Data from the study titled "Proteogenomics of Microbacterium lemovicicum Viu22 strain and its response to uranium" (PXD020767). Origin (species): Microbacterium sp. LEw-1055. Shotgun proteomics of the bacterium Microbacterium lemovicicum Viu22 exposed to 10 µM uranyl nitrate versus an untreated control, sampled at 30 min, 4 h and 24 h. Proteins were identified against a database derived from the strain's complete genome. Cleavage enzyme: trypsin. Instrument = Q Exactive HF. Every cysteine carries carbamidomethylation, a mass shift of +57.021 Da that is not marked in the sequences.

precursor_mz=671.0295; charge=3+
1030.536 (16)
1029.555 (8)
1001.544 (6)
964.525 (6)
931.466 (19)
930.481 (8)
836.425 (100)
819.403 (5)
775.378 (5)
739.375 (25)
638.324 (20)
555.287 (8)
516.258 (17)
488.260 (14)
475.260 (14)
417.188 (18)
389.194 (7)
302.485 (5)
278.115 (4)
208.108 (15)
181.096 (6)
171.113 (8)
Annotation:
  208.108 b2-H2O
  278.115 internal YGG
  417.188 b4-NH3
  475.260 y5
  516.258 b5-NH3
  638.324 y6
  739.375 y7
  775.378 b8-NH3
  819.403 y8-NH3
  836.425 y8
  930.481 b10-H2O
  931.466 b10-NH3
  964.525 y9
  1029.555 b11-H2O
  1030.536 b11-NH3
Candidate: QPAHVTGTVGVKPTYGGVSR, high
Molecular formula: C88H143N27O27
Theoretical neutral mass: 2010.0647 Da
Precursor mass error: +1.0 ppm
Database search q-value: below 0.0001